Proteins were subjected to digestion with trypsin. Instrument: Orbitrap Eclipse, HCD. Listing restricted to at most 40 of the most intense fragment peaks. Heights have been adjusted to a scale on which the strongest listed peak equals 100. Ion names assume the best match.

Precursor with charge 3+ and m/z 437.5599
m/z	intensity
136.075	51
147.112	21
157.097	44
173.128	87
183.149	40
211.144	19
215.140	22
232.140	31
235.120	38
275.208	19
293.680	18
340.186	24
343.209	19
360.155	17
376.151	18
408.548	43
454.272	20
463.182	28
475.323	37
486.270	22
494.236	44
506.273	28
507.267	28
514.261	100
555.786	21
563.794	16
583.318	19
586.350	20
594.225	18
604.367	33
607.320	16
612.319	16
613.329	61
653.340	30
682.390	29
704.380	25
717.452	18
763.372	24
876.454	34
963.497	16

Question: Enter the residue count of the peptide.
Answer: The peptide is 11 residues long.

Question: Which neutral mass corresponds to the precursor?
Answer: The neutral mass is 1309.658 Da, from (m/z − 1.00728) × 3.

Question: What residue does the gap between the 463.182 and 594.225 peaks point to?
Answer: The step is 131.043; methionine (M) has residue mass 131.040 and matches it.

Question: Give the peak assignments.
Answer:
mz,ion
136.075,Imm-Y
147.112,y1
157.097,a2
275.208,y2
293.680,y5-H2O(2+)
376.151,internal-PYD
408.548,y10(3+)
463.182,b4
475.323,y4
563.794,y9(2+)
586.350,y5-H2O
594.225,b5
604.367,y5
612.319,y10(2+)
717.452,y6

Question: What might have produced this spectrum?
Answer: SPYDMLESIKK
Match confidence: confident